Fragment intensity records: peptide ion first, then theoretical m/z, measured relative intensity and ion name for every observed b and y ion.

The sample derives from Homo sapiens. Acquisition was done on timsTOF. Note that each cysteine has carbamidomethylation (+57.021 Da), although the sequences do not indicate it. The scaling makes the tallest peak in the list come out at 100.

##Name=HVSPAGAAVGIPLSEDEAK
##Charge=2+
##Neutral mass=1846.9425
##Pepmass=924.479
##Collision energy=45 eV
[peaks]
- 237.135 / 31.5 "b2"
- 324.167 / 85.0 "b3"
- 347.193 / 32.6 "y3"
- 421.219 / 14.2 "b4"
- 462.219 / 27.7 "y4"
- 492.257 / 34.4 "b5"
- 549.278 / 52.1 "b6"
- 591.262 / 37.1 "y5"
- 620.315 / 21.7 "b7"
- 678.294 / 38.9 "y6"
- 691.352 / 25.1 "b8"
- 790.421 / 10.5 "b9"
- 791.378 / 18.7 "y7"
- 847.442 / 26.6 "b10"
- 888.431 / 100.0 "y8"
- 960.526 / 24.3 "b11"
- 1001.515 / 19.5 "y9"
- 1058.536 / 15.0 "y10"
- 1157.605 / 17.2 "y11"
- 1228.642 / 7.5 "y12"
- 1356.701 / 12.4 "y14"
- 1524.790 / 17.2 "y16"
- 1611.822 / 22.9 "y17"

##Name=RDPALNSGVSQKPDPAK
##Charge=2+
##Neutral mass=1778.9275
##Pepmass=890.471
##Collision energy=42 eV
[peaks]
- 315.203 / 92.6 "y3"
- 527.282 / 79.0 "y5"
- 667.352 / 79.0 "b6"
- 783.436 / 60.5 "y7"
- 811.406 / 55.6 "b8"
- 870.468 / 100.0 "y8"
- 910.474 / 69.1 "b9"
- 997.506 / 24.7 "b10"
- 1113.590 / 48.1 "y11"
- 1125.565 / 71.6 "b11"
- 1465.739 / 33.3 "b14"

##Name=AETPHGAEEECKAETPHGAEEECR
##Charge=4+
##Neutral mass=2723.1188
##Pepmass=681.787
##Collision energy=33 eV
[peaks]
- 335.150 / 20.3 "y2"
- 397.161 / 87.8 "y6++"
- 464.192 / 49.6 "y3"
- 494.201 / 52.8 "y8++"
- 536.246 / 53.7 "b5"
- 542.727 / 80.5 "y9++"
- 593.235 / 73.2 "y4"
- 593.251 / 43.9 "y10++"
- 593.268 / 57.7 "b6"
- 657.773 / 66.7 "y11++"
- 664.305 / 48.8 "b7"
- 670.283 / 100.0 "b12++"
- 693.291 / 63.4 "y12++"
- 722.277 / 65.9 "y5"
- 757.339 / 69.1 "y13++"
- 793.315 / 18.7 "y6"
- 793.348 / 54.5 "b8"
- 850.336 / 66.7 "y7"
- 869.373 / 53.7 "b16++"
- 922.390 / 49.6 "b9"
- 966.397 / 57.7 "y16++"
- 987.395 / 69.1 "y8"
- 1051.433 / 69.1 "b10"
- 1084.448 / 92.7 "y9"
- 1094.947 / 26.0 "y19++"
- 1185.495 / 37.4 "y10"

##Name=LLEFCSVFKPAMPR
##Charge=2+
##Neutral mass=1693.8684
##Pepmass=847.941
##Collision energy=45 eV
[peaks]
- 356.218 / 30.7 "b3"
- 503.286 / 46.0 "b4"
- 571.302 / 100.0 "y5"
- 663.317 / 30.7 "b5"
- 699.397 / 28.4 "y6"
- 750.349 / 50.0 "b6"
- 846.465 / 47.2 "y7"
- 849.417 / 76.7 "b7"
- 945.534 / 11.4 "y8"
- 1032.566 / 30.1 "y9"
- 1192.597 / 50.6 "y10"
- 1339.665 / 5.1 "y11"

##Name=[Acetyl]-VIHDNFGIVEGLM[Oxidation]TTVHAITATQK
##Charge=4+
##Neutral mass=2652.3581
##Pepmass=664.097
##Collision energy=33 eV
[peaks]
- 376.219 / 61.4 "y3"
- 484.780 / 100.0 "y9++"
- 548.304 / 38.6 "y5"
- 585.828 / 50.7 "y11++"
- 661.388 / 38.6 "y6"
- 732.425 / 50.0 "y7"
- 825.389 / 72.9 "b7"
- 869.484 / 45.7 "y8"
- 968.552 / 49.3 "y9"
- 1069.600 / 43.6 "y10"
- 1170.648 / 41.4 "y11"

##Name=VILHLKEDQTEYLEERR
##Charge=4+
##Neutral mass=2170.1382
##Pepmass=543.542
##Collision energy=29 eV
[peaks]
- 295.156 / 56.3 "y4++"
- 331.220 / 21.6 "y2"
- 352.745 / 33.2 "b6++"
- 433.230 / 36.8 "y6++"
- 497.751 / 100.0 "y7++"
- 548.275 / 79.0 "y8++"
- 576.387 / 30.0 "b5"
- 589.332 / 38.4 "b10++"
- 612.304 / 61.6 "y9++"
- 653.854 / 46.3 "b11++"
- 669.818 / 45.3 "y10++"
- 702.389 / 27.4 "y5"
- 734.339 / 34.2 "y11++"
- 735.385 / 25.3 "b12++"
- 798.387 / 51.1 "y12++"
- 854.929 / 38.9 "y13++"
- 856.449 / 38.4 "b14++"
- 865.453 / 14.7 "y6"
- 923.458 / 4.7 "y14++"
- 948.551 / 30.0 "b8"
- 1223.601 / 17.4 "y9"

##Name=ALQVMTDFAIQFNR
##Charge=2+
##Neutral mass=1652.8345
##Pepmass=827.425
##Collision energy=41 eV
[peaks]
- 313.187 / 56.0 "b3"
- 412.255 / 100.0 "b4"
- 436.230 / 87.0 "y3"
- 543.296 / 93.0 "b5"
- 564.289 / 24.0 "y4"
- 644.344 / 10.0 "b6"
- 677.373 / 54.0 "y5"
- 748.410 / 27.0 "y6"
- 895.478 / 51.0 "y7"
- 1010.505 / 23.0 "y8"
- 1090.560 / 52.0 "b10"
- 1111.553 / 52.0 "y9"
- 1242.594 / 52.0 "y10"
- 1365.687 / 58.0 "b12"

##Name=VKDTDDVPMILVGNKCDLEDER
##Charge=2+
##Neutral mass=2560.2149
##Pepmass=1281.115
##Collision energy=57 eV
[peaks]
- 419.188 / 100.0 "y3"
- 661.315 / 53.0 "y5"
- 674.299 / 79.5 "b6"
- 773.368 / 94.0 "b7"
- 776.342 / 91.6 "y6"
- 1001.461 / 53.0 "b9"
- 1114.545 / 48.2 "b10"